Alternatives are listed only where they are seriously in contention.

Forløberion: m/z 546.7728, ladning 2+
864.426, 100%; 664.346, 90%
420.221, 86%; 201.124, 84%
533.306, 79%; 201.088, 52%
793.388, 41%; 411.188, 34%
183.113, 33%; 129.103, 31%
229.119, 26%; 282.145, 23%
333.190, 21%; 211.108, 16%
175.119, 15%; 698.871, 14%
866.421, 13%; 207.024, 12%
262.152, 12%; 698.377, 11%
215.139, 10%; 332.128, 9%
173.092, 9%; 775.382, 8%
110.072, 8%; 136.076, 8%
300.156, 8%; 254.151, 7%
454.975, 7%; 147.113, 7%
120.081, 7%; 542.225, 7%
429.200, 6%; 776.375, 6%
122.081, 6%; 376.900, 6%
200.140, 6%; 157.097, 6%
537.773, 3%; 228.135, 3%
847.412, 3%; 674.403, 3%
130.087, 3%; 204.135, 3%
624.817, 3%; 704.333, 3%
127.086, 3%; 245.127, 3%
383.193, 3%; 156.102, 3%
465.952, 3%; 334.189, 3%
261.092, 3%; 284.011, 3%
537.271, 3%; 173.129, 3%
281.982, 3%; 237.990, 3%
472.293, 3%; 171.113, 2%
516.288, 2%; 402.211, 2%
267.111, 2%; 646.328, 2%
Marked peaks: y1 at 175.119 | y2 at 262.152 | y3 at 333.190 | y4 at 420.221 | y5 at 533.306 | y6 at 664.346 | y7 at 793.388 | y8 at 864.426 | b2 at 229.119 | b3 at 300.156 | b4 at 429.200 | y2-NH3 at 245.127 | y4-H2O at 402.211 | y7-H2O at 775.382 | b2-H2O at 211.108 | b3-H2O at 282.145 | b4-H2O at 411.188 | b5-H2O at 542.225 | a2 at 201.124 | precursor-H2O²⁺ at 537.773 | int(VA) at 171.113 | int(AE-CO) at 173.092 | int(AE) at 201.088 | int(EM) at 261.092 | int(AEM) at 332.128
ID: Q(+0.98)VAEMLSASR, very high, 99%
Share of listed intensity explained: 74% | Protein: E3 SUMO-protein ligase ZBED1 (ZBED1, O96006) | Precursor neutral mass: 1091.531 Da

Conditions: Source species: Homo sapiens. Digestion of the proteins employed trypsin. Fragmentation by HCD.